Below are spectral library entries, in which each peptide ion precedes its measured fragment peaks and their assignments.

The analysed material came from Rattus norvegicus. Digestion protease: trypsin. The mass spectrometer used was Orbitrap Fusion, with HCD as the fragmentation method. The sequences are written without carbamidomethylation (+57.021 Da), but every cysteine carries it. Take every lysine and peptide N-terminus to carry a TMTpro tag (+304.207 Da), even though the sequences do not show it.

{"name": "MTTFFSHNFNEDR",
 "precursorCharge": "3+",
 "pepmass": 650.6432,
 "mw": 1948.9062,
 "mass": [120.081, 136.076, 145.076, 158.092, 167.081, 167.093, 173.498, 173.503, 175.119, 179.093, 185.092, 197.103, 200.118, 205.141, 206.138, 207.088, 208.072, 221.128, 225.098, 230.170, 233.180, 234.124, 244.093, 252.109, 255.109, 260.150, 262.119, 267.149, 273.119, 290.146, 301.668, 305.214, 310.673, 321.130, 323.225, 328.688, 332.160, 339.141, 348.256, 354.155, 359.135, 372.167, 376.161, 381.167, 384.151, 385.230, 408.260, 419.188, 420.241, 436.255, 451.320, 457.691, 466.204, 486.208, 493.276, 509.720, 510.220, 516.205, 519.292, 533.231, 533.325, 537.302, 564.794, 576.313, 583.756, 594.324, 602.328, 610.355, 620.339, 635.814, 636.313, 638.350, 663.273, 680.299, 690.284, 741.393, 757.423, 760.290, 767.408, 777.316, 785.418, 794.342, 805.310, 844.321, 904.492, 914.373, 931.401, 932.486, 991.522, 1001.418, 1001.508, 1018.433, 1019.516, 1145.694, 1147.635, 1165.501, 1312.569, 1414.623, 1514.665, 1515.667],
 "int": [100, 2, 2, 8, 2, 2, 6, 3, 48, 3, 3, 8, 2, 2, 3, 4, 2, 3, 13, 5, 3, 5, 4, 10, 2, 2, 8, 3, 6, 23, 5, 10, 5, 3, 2, 3, 3, 4, 3, 2, 2, 2, 2, 2, 2, 2, 5, 5, 5, 22, 7, 4, 8, 2, 2, 2, 3, 6, 8, 9, 2, 19, 2, 2, 2, 5, 2, 6, 25, 3, 4, 44, 3, 25, 2, 3, 12, 2, 7, 13, 27, 38, 3, 2, 4, 2, 16, 10, 2, 3, 5, 19, 8, 2, 3, 9, 4, 3, 2, 5],
 "ion": ["Imm-F", "", "", "y1-NH3", "", "", "", "", "y1", "", "", "internal SH-CO", "", "", "", "internal SH-H2O", "", "", "internal SH", "", "", "internal NF-CO", "internal NE", "internal HN", "", "", "internal NF", "", "y2-NH3", "y2", "", "tag ion", "", "internal SHN-H2O", "", "", "", "internal SHN", "", "internal FSH-H2O", "", "internal FSH", "internal NFN", "", "", "", "a1", "y3", "", "b1", "", "y7-NH3++", "y7++", "internal FSHN", "", "y8++", "y8++ M+1", "y4-NH3", "b2-H2O", "y4", "", "b2", "", "", "", "", "", "a3", "b3-H2O", "b8++", "b8++ M+1", "b3", "y5-NH3", "y5", "", "", "a4", "", "b4-H2O", "y6-NH3", "b4", "y6", "", "", "a5", "y7-NH3", "y7", "b5", "a6", "", "b6-H2O", "y8", "b6", "", "", "y9", "y10", "", "y12", ""]}
Certainty: near certain

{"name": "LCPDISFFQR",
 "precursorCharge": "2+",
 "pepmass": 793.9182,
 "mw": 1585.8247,
 "mass": [120.081, 136.076, 173.497, 173.501, 175.119, 209.139, 230.170, 233.180, 235.119, 237.134, 241.154, 272.171, 276.134, 286.151, 288.203, 303.177, 305.214, 308.196, 323.225, 348.256, 388.288, 390.303, 404.283, 406.208, 416.192, 418.298, 419.257, 433.219, 451.319, 508.340, 513.301, 522.303, 522.357, 527.269, 531.381, 548.372, 550.276, 550.333, 550.387, 550.609, 556.281, 560.294, 561.244, 564.403, 565.660, 575.325, 578.328, 579.972, 583.299, 585.819, 588.969, 589.301, 589.636, 595.850, 609.849, 626.864, 630.856, 635.386, 644.465, 649.671, 650.005, 675.388, 684.346, 729.922, 734.900, 743.918, 761.942, 784.912, 790.407, 797.429, 847.986, 866.454, 883.451, 903.488, 910.005, 937.489, 943.427, 972.511, 974.503, 983.507, 990.521, 1009.508, 1052.520, 1118.605, 1119.579, 1137.589, 1169.537, 1238.579, 1282.622, 1351.667, 1357.666, 1408.674, 1411.696, 1412.684, 1425.690, 1426.691, 1429.701, 1430.705, 1431.709, 1450.726],
 "int": [25, 11, 11, 30, 40, 12, 34, 13, 7, 10, 11, 14, 8, 13, 8, 7, 43, 7, 28, 13, 15, 19, 6, 12, 7, 72, 9, 9, 73, 6, 7, 14, 6, 7, 8, 8, 17, 13, 8, 6, 10, 6, 19, 14, 11, 9, 48, 7, 8, 14, 7, 11, 7, 6, 7, 15, 31, 11, 14, 10, 28, 10, 13, 10, 6, 17, 10, 8, 39, 100, 6, 11, 9, 8, 7, 10, 13, 11, 14, 7, 9, 40, 9, 7, 6, 6, 32, 17, 8, 16, 6, 8, 7, 9, 27, 74, 50, 54, 64, 13],
 "ion": ["Imm-F", "", "", "", "y1", "", "", "", "", "", "", "", "", "y2-NH3", "", "y2", "tag ion", "", "", "", "", "a1", "", "", "", "b1", "", "y3-NH3", "", "", "", "", "", "", "", "", "", "a2", "", "", "", "", "", "", "", "", "b2", "", "", "", "", "", "", "", "", "", "", "", "", "", "", "", "y5", "", "", "", "", "precursor-H2O++", "b4", "y6", "", "", "", "b5", "", "", "", "b6-H2O", "", "", "b6", "y8", "", "", "b7-H2O", "b7", "y9", "", "", "", "", "", "", "", "", "", "", "", "", ""]}
Certainty: near certain

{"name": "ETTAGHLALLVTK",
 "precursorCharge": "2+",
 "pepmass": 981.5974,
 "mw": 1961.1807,
 "mass": [136.076, 138.055, 173.149, 173.498, 173.502, 175.119, 230.170, 232.177, 233.180, 248.194, 251.151, 298.212, 304.177, 305.214, 308.172, 376.288, 379.209, 388.288, 406.262, 434.257, 437.241, 451.239, 451.320, 491.278, 493.297, 493.783, 507.780, 508.341, 534.358, 535.304, 543.299, 543.800, 552.367, 586.344, 592.326, 599.841, 600.341, 605.376, 608.358, 618.340, 621.352, 636.352, 651.436, 652.341, 656.884, 663.363, 679.394, 689.379, 705.887, 707.389, 724.414, 764.411, 764.520, 783.399, 857.437, 867.516, 868.453, 868.955, 873.474, 877.603, 883.462, 901.469, 948.641, 949.644, 950.049, 951.082, 973.091, 986.558, 996.539, 1014.552, 1044.558, 1057.593, 1061.724, 1062.727, 1085.507, 1085.590, 1086.592, 1170.680, 1171.683, 1198.674, 1198.784, 1199.676, 1199.785, 1256.807, 1311.759, 1312.761, 1327.842, 1410.827, 1411.829, 1428.899, 1494.865, 1512.878, 1529.935, 1658.978, 1734.028, 1790.054, 1802.047, 1803.052, 1806.064, 1808.067],
 "int": [5, 4, 4, 16, 12, 7, 50, 11, 19, 6, 5, 7, 5, 34, 5, 4, 9, 16, 15, 55, 11, 44, 72, 4, 4, 4, 27, 7, 4, 19, 44, 66, 100, 6, 6, 24, 25, 6, 5, 5, 5, 35, 56, 6, 10, 4, 9, 11, 5, 42, 5, 55, 38, 7, 5, 6, 6, 12, 31, 23, 4, 87, 29, 32, 4, 5, 15, 15, 5, 43, 4, 5, 16, 23, 6, 43, 50, 5, 9, 34, 7, 48, 10, 11, 15, 32, 6, 9, 23, 6, 6, 5, 5, 4, 5, 5, 11, 24, 20, 22],
 "ion": ["", "", "", "", "", "", "", "", "", "", "internal HL", "internal LAL", "", "tag ion", "internal GHL", "", "internal AGHL", "", "a1", "b1", "", "b6++", "y1", "", "", "", "b7++", "", "y2-H2O", "b2", "b8++", "", "y2", "", "", "b9++", "b9++ M+1", "", "a3", "b3-H2O", "", "b3", "y3", "", "", "", "a4", "b4-H2O", "", "b4", "", "b5", "y4", "", "", "", "", "", "a6", "y5", "b6-H2O", "b6", "y6", "y6 M+1", "", "", "precursor-NH3++", "a7", "b7-H2O", "b7", "", "a8", "y7", "", "", "b8", "b8 M+1", "a9", "", "b9", "y8", "b9 M+1", "y8 M+1", "", "b10", "", "", "b11", "", "", "", "", "", "", "", "", "", "", "", ""]}
Certainty: near certain

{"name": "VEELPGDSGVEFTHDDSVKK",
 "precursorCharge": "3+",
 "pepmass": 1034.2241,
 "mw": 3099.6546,
 "mass": [138.055, 141.499, 156.077, 173.150, 173.500, 175.119, 186.232, 195.957, 204.087, 204.324, 217.852, 230.170, 232.177, 233.175, 233.181, 239.937, 270.109, 270.628, 305.215, 315.106, 323.224, 357.141, 358.420, 362.934, 376.288, 388.288, 392.246, 404.283, 414.162, 442.371, 451.320, 465.996, 485.236, 491.848, 497.801, 502.714, 505.330, 533.326, 535.365, 552.959, 557.244, 571.371, 573.649, 583.276, 592.878, 597.115, 634.373, 636.317, 642.271, 643.782, 662.368, 718.921, 747.456, 751.375, 769.945, 772.353, 775.452, 775.930, 782.110, 817.931, 825.592, 836.498, 842.980, 843.479, 883.622, 907.010, 914.603, 949.478, 982.693, 1028.553, 1029.563, 1044.550, 1065.537, 1069.722, 1142.473, 1155.106, 1159.171, 1163.611, 1164.112, 1184.750, 1188.602, 1220.672, 1287.678, 1299.775, 1431.755, 1432.760, 1436.837, 1437.820, 1463.261, 1465.767, 1470.765, 1538.884, 1684.940],
 "int": [7, 4, 5, 9, 78, 6, 4, 4, 5, 4, 4, 35, 12, 4, 22, 5, 13, 5, 33, 5, 5, 4, 4, 5, 22, 10, 7, 49, 5, 5, 43, 5, 5, 6, 4, 5, 8, 34, 14, 4, 5, 5, 6, 5, 14, 5, 11, 22, 10, 6, 100, 19, 19, 6, 6, 5, 81, 10, 5, 6, 5, 5, 7, 8, 25, 7, 7, 6, 6, 14, 22, 12, 6, 22, 6, 5, 6, 14, 33, 10, 10, 6, 11, 9, 6, 24, 8, 7, 6, 6, 11, 7, 6],
 "ion": ["", "", "", "", "", "", "", "", "", "", "", "", "", "", "", "", "internal PGD", "", "tag ion", "", "", "internal PGDS", "", "", "a1", "", "", "b1", "internal PGDSG", "", "y1", "", "", "y3++", "", "", "a2", "b2", "y4++", "", "", "", "", "", "y5++", "", "a3", "", "", "", "b3", "y7++", "a4", "", "", "", "b4", "", "", "", "", "", "y9++", "y9++ M+1", "y2", "", "", "", "y3", "precursor-NH3+++", "", "b7", "", "y4", "", "y16-NH3++", "", "y16++", "y16++ M+1", "y5", "b9", "", "b10", "y6", "", "", "y7", "", "", "", "", "", "y9"]}
Certainty: near certain